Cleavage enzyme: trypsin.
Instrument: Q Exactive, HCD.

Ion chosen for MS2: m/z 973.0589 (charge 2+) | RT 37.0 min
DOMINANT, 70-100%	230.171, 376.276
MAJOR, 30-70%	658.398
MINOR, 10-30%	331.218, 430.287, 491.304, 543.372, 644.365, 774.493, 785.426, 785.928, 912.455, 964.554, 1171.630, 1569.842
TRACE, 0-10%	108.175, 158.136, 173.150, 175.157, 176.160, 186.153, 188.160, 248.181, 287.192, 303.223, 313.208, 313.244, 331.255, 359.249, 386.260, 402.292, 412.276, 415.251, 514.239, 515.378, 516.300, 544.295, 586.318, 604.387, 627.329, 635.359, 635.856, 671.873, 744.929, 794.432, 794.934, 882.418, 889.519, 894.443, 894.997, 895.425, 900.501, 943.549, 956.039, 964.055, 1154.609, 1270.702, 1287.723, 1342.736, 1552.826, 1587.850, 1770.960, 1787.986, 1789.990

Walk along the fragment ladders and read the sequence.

Precursor record: m/z 973.0589 | charge 2+ | neutral mass 1944.103 Da.

From the C-terminus, the y series, with water plus one proton (19.018) as its origin:
y1 376.276: +357.258 = K(+229.16)
y2 491.304: +115.028 = D
y3 604.387: +113.083 = L/I
y5 774.493: +170.106 = a gap that could be A + V, or G + L/I
y6 889.519: +115.026 = D
y 1287.723: +398.204 = an unassigned stretch
MH+ - last y ion: 657.39 = an unassigned stretch

The b ladder begins at 1.007 (a proton) and is read from the N-terminus:
b1 331.218: +330.211 = T with the terminal +229.16
b2 430.287: +99.069 = V
b3 543.372: +113.085 = L/I
b4 658.398: +115.026 = D
b6 900.501: +242.103 = a gap that could be N + Q
b8 1171.630: +271.129 = a gap that could be D + R
b 1569.842: +398.212 = an unassigned stretch
Remaining mass between the last b ion and MH+ - H2O: 357.26 = K(+229.16)

The complement of y 889.519 lies 156.10 from b 900.501: R

Together the steps give (+229.16)-TVLD<gap 242.103>RD<gap 170.106>LDK(+229.16), with each open stretch written as its mass. L stands for leucine or isoleucine, which have the same mass.

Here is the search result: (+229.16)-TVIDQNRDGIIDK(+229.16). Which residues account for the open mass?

242.103 Da is QN, whose residues add up to 242.102.
170.106 Da is GI, whose residues add up to 170.106.
The peptide's calculated mass is 1944.105 Da.

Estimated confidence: 99%
Peak annotations: 376.276 = y1; 491.304 = y2; 604.387 = y3; 774.493 = y5; 889.519 = y6; 1287.723 = y9; 644.365 = y9 2+; 331.218 = b1; 430.287 = b2; 543.372 = b3; 658.398 = b4; 900.501 = b6; 1171.630 = b8; 586.318 = b8 2+; 1569.842 = b12; 785.426 = b12 2+; 359.249 = y1-NH3; 1270.702 = y9-NH3; 635.359 = y9-H2O 2+; 635.856 = y9-NH3 2+; 412.276 = b2-H2O; 1154.609 = b8-NH3; 1552.826 = b12-NH3; 303.223 = a1; 402.292 = a2; 515.378 = a3; 964.055 = precursor-H2O 2+; 964.554 = precursor-NH3 2+; 514.239 = internal DQNR; 230.171 = whole tag; 785.928 = b12 2+ M+1